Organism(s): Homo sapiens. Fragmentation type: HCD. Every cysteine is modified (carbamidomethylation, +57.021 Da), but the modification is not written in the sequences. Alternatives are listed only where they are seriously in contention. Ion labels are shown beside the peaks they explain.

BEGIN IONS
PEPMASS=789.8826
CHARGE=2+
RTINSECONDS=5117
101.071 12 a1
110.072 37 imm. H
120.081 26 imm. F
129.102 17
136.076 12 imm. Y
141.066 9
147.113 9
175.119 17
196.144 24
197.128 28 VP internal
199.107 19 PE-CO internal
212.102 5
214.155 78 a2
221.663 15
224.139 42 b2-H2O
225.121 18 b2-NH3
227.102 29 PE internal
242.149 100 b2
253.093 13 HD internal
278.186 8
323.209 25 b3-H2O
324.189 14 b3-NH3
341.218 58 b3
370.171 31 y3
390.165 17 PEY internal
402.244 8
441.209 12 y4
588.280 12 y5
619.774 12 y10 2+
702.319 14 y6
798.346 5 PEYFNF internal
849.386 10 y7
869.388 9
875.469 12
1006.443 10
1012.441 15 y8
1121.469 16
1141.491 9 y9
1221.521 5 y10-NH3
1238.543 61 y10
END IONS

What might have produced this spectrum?
QLVPEYFNFAHDV
Assignment confidence: confident

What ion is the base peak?
m/z 242.149 corresponds to b2, i.e. the first 2 residues (QL), charge 1+.